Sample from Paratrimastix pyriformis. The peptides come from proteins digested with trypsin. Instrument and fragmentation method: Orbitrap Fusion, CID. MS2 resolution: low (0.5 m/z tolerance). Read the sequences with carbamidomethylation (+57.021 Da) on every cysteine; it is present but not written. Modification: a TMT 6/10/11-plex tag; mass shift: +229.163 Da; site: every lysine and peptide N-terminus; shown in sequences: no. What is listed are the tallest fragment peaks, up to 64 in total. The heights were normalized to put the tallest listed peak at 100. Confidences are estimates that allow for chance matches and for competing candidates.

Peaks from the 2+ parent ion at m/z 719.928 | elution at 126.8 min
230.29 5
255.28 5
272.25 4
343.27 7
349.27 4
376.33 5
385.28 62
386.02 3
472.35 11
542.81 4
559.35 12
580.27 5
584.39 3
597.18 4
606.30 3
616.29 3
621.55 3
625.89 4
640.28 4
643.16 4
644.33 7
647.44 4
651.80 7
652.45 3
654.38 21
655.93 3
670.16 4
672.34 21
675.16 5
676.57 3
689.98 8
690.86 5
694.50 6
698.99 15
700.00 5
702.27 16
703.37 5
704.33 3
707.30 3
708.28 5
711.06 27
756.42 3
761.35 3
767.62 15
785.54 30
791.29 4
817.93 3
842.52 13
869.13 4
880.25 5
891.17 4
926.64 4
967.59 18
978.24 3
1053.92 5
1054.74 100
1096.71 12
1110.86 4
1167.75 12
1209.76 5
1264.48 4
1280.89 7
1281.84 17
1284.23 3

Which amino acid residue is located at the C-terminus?
R = arginine.

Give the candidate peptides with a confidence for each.
LESLLGPDLPR, probability 99%

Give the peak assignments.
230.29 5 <?>
255.28 5 <?>
272.25 4 <y2>
343.27 7 <b1>
349.27 4 <?>
376.33 5 <?>
385.28 62 <y3>
386.02 3 <?>
472.35 11 <b2>
542.81 4 <?>
559.35 12 <b3>
580.27 5 <y5-NH3>
584.39 3 <?>
597.18 4 <?>
606.30 3 <?>
616.29 3 <?>
621.55 3 <?>
625.89 4 <?>
640.28 4 <?>
643.16 4 <?>
644.33 7 <?>
647.44 4 <?>
651.80 7 <?>
652.45 3 <?>
654.38 21 <y6 or b4-H2O>
655.93 3 <?>
670.16 4 <?>
672.34 21 <b4>
675.16 5 <?>
676.57 3 <?>
689.98 8 <?>
690.86 5 <?>
694.50 6 <?>
698.99 15 <?>
700.00 5 <?>
702.27 16 <?>
703.37 5 <?>
704.33 3 <?>
707.30 3 <?>
708.28 5 <?>
711.06 27 <p-H2O++>
756.42 3 <?>
761.35 3 <?>
767.62 15 <y7 or b5-H2O>
785.54 30 <b5>
791.29 4 <?>
817.93 3 <?>
842.52 13 <b6>
869.13 4 <?>
880.25 5 <?>
891.17 4 <?>
926.64 4 <?>
967.59 18 <y9>
978.24 3 <?>
1053.92 5 <?>
1054.74 100 <b8>
1096.71 12 <y10>
1110.86 4 <?>
1167.75 12 <b9>
1209.76 5 <?>
1264.48 4 <?>
1280.89 7 <?>
1281.84 17 <?>
1284.23 3 <?>